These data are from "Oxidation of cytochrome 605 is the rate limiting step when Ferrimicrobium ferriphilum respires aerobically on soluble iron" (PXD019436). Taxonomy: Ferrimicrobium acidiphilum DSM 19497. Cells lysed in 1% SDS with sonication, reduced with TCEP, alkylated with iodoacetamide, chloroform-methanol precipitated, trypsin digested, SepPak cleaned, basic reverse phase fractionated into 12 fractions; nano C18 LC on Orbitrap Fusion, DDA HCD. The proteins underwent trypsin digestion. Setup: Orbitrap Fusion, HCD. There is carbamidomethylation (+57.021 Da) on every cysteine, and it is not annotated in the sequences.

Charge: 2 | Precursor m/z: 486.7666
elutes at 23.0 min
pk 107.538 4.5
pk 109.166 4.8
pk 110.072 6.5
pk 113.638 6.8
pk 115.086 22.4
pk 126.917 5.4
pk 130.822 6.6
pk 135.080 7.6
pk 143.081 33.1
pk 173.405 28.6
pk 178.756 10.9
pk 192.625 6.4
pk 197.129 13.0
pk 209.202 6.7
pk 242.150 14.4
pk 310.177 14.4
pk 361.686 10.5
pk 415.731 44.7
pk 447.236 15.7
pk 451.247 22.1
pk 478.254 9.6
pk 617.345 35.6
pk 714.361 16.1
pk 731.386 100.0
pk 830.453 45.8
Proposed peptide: AAVNGLHYK [very high]
Elemental formula: C44H69N13O12; Precursor mass error: -0.2 ppm; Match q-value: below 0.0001; From protein: Periplasmic binding protein domain-containing protein (FEAC_28220, A0A0D8FQN3); Protein positions: 337-345; Taxon: Ferrimicrobium acidiphilum; Neutral mass: 971.519 Da; Cleavage: one end was not made by the enzyme; Order not shown by the fragments: G5-L6, Y8-K9
Assignments: 310.177 -> y2, 447.236 -> y3, 617.345 -> y5, 731.386 -> y6, 830.453 -> y7, 415.731 -> y7^2, 451.247 -> y8^2, 143.081 -> b2, 242.150 -> b3, 714.361 -> y6-17, 115.086 -> a2, 478.254 -> precursor-17^2, 110.072 -> immonium H